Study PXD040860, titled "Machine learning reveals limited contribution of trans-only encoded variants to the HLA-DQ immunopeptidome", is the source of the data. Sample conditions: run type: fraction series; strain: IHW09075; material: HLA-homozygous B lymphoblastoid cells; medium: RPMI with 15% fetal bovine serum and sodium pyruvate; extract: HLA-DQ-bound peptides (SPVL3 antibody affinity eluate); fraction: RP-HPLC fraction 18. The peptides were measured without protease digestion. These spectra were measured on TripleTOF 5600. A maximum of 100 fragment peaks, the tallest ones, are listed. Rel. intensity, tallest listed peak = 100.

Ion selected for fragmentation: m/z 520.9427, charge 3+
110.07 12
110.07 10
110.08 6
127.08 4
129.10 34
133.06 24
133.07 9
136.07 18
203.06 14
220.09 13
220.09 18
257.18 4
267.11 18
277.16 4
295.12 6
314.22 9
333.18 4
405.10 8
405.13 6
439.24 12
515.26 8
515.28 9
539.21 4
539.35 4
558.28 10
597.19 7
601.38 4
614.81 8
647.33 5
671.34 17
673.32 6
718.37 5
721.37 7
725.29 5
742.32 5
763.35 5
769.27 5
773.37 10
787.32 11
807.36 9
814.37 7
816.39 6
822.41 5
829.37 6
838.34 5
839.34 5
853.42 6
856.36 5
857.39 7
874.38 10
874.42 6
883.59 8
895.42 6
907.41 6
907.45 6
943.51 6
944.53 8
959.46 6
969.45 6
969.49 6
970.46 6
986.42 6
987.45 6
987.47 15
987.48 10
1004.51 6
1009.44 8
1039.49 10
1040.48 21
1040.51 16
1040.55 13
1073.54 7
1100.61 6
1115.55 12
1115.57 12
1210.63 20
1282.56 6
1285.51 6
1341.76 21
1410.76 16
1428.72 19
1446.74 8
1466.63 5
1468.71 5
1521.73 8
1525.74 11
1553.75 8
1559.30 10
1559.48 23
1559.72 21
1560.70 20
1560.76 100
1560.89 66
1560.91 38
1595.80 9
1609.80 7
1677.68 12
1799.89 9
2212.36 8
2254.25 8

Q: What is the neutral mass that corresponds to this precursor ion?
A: 1559.806 Da, the result of (m/z minus 1.00728) times 3.

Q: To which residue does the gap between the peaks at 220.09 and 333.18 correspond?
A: Measured gap 113.09 versus residue mass 113.08: a match to leucine or isoleucine (L/I).

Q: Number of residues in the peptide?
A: It contains 13 residues.

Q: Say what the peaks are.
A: 110.07 (H immonium) | 133.07 (y1) | 136.07 (Y immonium) | 203.06 (y2-NH3) | 220.09 (y2) | 267.11 (b2) | 333.18 (y3) | 515.26 (precursor-NH3+++) | 558.28 (b4) | 614.81 (b10++) | 671.34 (b11++) | 787.32 (b6) | 856.36 (b7-H2O) | 874.38 (b7) | 959.46 (a8) | 969.45 (b8-H2O) | 970.46 (b8-NH3) | 987.45 (b8) | 1115.55 (b9) | 1210.63 (b10-H2O) | 1341.76 (b11) | 1410.76 (b12-H2O) | 1428.72 (b12)

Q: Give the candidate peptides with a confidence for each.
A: HEKYDNSLKIISN
Confidence: 99%

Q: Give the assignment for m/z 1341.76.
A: m/z: 1341.76 | Ion: b11 | Description: the first 11 residues (HEKYDNSLKII), charge 1+

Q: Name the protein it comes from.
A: Glyceraldehyde-3-phosphate dehydrogenase (GAPDH, P04406), residues 137 to 149.

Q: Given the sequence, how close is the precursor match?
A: The deviation from the calculated m/z of 520.9387 is +7.6 ppm.